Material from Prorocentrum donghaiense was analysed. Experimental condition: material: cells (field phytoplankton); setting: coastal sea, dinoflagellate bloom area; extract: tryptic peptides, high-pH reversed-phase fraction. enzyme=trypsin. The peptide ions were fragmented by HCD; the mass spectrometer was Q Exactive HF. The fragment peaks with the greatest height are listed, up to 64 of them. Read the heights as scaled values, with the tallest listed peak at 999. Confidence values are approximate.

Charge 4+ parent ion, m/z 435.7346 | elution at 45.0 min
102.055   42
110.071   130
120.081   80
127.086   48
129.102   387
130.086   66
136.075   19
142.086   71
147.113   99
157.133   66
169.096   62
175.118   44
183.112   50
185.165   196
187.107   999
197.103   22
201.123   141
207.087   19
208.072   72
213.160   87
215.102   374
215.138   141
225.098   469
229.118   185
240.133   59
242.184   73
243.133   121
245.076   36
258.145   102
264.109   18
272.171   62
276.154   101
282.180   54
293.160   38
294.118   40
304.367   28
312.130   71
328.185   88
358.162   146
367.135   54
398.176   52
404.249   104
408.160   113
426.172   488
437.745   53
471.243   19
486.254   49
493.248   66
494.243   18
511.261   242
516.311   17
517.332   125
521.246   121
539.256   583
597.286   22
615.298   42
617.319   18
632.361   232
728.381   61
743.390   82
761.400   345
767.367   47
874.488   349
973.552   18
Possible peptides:
1. SHSGGILDVLEDLKEK, confident, 99%
PTMs: none; Calculated monoisotopic mass: 1738.9101 Da; Error: -0.5 ppm; Protein match: Uncharacterized protein (PCOR1329_LOCUS59304, A0ABN9VN08); Location: 174-189; Observed mass: 1738.909 Da; Order not shown by the fragments: S1-H2, L7-D8
Matched peaks:
immonium E: 102.06
immonium H: 110.07
y1-H2O: 129.10
y1-NH3: 130.09
y1: 147.11
VL-CO internal: 185.17
DV-CO internal: 187.11
a2: 197.10
LD-CO internal: 201.12
b2-H2O: 207.09
VL internal: 213.16
DV internal: 215.10
LE-CO internal: 215.14
b2: 225.10
LD internal: 229.12
LK internal: 242.18
LE internal: 243.13
ED internal: 245.08
y2-H2O: 258.15
y2: 276.15
b3-H2O: 294.12
b3: 312.13
LDV internal: 328.19
LED internal: 358.16
a5: 398.18
y3: 404.25
b5-H2O: 408.16
b5: 426.17
y7(2+): 437.75
LEDL internal: 471.24
EDLK internal: 486.25
a6: 511.26
y4: 517.33
b6-H2O: 521.25
b6: 539.26
y5: 632.36
y6-H2O: 743.39
y6: 761.40
b8: 767.37
y7: 874.49
y8: 973.55